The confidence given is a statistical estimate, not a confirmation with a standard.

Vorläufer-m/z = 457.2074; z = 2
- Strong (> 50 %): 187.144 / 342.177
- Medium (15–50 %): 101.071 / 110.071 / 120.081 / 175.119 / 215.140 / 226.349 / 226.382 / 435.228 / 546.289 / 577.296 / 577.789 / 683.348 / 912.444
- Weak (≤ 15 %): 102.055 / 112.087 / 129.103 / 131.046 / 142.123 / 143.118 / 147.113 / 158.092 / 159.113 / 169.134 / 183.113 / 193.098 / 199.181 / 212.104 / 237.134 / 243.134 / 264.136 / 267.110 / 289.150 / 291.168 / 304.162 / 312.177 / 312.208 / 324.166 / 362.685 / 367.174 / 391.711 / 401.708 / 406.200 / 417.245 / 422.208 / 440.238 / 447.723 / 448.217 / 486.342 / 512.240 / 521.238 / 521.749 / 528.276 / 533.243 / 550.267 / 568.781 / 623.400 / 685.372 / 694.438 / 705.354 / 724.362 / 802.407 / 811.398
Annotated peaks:
147.113 → y1
291.168 → y3
422.208 → y4
550.267 → y5
129.103 → y1-H2O
533.243 → y5-NH3
102.055 → a1
101.071 → Q immonium
120.081 → F immonium
Best match: ESFQMGSK (fairly confident)
Explained intensity: 10%
Neutral mass: 912.400 Da
Residues whose order the peaks leave open: E1-F3, G6-S7
Likely interfering peptide: TILETSFHQHR (3+), giving y1 175.119, b2 215.140, y2 312.177, y3 440.238, y4 577.296, y5 724.362, y6 811.398, y7 912.444

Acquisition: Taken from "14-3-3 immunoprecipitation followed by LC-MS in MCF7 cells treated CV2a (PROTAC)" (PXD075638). The sample analysed here came from Homo sapiens. Pan-14-3-3 antibody immunoprecipitation from 1 mg lysate on protein A/G magnetic beads, on-bead trypsin digestion, C18 desalting; nanoLC C18 50 cm, 68 min gradient, Orbitrap Exploris 480, DDA HCD positive mode. The sample was digested using trypsin. Instrument used: Orbitrap Exploris 480. Fragmentation used: HCD.